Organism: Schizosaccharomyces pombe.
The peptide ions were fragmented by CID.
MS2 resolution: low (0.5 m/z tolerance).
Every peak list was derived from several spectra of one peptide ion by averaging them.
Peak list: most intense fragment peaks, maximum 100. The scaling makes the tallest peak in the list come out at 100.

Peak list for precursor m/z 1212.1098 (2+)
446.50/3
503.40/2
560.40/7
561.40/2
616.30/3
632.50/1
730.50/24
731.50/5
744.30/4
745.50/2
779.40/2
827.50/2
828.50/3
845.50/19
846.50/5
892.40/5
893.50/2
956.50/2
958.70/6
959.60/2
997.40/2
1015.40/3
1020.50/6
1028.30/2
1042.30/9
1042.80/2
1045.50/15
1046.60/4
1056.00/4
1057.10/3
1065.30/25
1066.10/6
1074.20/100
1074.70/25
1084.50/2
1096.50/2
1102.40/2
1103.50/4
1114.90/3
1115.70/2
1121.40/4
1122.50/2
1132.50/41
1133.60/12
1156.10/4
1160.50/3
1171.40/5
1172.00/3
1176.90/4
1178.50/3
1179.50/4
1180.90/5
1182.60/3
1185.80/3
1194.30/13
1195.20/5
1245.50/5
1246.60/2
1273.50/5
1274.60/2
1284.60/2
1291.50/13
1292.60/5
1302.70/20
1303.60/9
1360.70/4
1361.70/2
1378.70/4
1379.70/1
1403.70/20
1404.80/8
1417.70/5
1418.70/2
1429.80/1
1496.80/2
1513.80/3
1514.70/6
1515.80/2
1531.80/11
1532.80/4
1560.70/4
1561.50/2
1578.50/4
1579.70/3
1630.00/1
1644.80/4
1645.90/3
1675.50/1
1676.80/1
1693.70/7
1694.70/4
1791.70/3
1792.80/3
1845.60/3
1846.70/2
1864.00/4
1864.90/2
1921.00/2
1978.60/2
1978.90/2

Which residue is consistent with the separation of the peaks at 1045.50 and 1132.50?
With a residue mass of 87.03, serine (S) matches the gap of 87.00.

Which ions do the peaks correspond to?
560.40 y(5); 561.40 y(5) isotope; 730.50 y(7); 731.50 y(7) isotope; 779.40 b(6); 827.50 y(8)-H2O; 828.50 y(8)-NH3; 845.50 y(8); 846.50 y(8) isotope; 892.40 b(7); 893.50 b(7) isotope; 958.70 y(9); 959.60 y(9) isotope; 1020.50 b(8); 1045.50 y(10); 1046.60 y(10) isotope; 1065.30 y(20)-H2O 2+; 1074.20 y(20) 2+; 1103.50 b(9)-H2O; 1121.40 b(9); 1122.50 b(9) isotope; 1132.50 y(11); 1133.60 y(11) isotope; 1160.50 b(10)-H2O; 1178.50 b(10); 1273.50 b(11)-H2O; 1291.50 b(11); 1292.60 b(11) isotope; 1302.70 y(13); 1303.60 y(13) isotope; 1360.70 b(12)-H2O; 1378.70 b(12); 1379.70 b(12) isotope; 1403.70 y(14); 1404.80 y(14) isotope; 1513.80 y(15)-H2O; 1514.70 y(15)-NH3; 1515.80 y(15)-NH3 isotope; 1531.80 y(15); 1532.80 y(15) isotope; 1560.70 b(14)-H2O; 1561.50 b(14)-H2O isotope; 1644.80 y(16); 1645.90 y(16) isotope; 1693.70 b(15); 1694.70 b(15) isotope; 1864.00 b(17); 1864.90 b(17) isotope; 1921.00 y(18)

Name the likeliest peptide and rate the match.
IYPEEM[Oxidation]IQTGISSIDGLNSIAR
Estimated confidence: very strong, 99%

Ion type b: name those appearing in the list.
b6, b7, b8, b9, b10, b11, b12, b15 and b17.

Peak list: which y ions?
y5, y7, y8, y9, y10, y11, y13, y14, y15, y16, y18 and y20.